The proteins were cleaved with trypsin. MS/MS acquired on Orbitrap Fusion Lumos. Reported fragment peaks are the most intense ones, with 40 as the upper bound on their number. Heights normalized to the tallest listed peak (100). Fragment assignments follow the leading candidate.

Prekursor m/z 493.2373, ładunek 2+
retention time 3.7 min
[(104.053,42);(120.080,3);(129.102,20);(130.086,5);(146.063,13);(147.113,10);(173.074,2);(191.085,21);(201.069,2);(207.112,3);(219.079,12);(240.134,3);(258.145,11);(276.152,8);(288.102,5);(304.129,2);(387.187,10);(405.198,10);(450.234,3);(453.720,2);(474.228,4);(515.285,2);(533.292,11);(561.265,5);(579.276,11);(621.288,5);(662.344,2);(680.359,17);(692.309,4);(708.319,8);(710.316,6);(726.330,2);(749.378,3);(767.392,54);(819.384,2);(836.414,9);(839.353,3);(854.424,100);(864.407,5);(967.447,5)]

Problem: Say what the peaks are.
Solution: imm(M) at 104.053 | imm(F) at 120.080 | y1-H2O+ at 129.102 | y1-NH3+ at 130.086 | y1+ at 147.113 | a2+ at 191.085 | b2-H2O+ at 201.069 | b2+ at 219.079 | y2-H2O+ at 258.145 | y2+ at 276.152 | b3-H2O+ at 288.102 | y3-H2O+ at 387.187 | y3+ at 405.198 | internal SSFK at 450.234 | y4-H2O+ at 515.285 | y4+ at 533.292 | y5-H2O+ at 662.344 | y5+ at 680.359 | b6-H2O+ at 692.309 | b6+ at 710.316 | y6-H2O+ at 749.378 | y6+ at 767.392 | y7-H2O+ at 836.414 | b7+ at 839.353 | y7+ at 854.424

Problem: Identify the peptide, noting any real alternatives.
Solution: MSSFKEEK (0.99)

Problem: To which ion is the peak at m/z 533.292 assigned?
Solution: m/z 533.292: y4+, the last 4 residues (KEEK), charge 1+.

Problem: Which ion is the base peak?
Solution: The identity of the m/z 854.424 peak is y7+: the last 7 residues (SSFKEEK), charge 1+.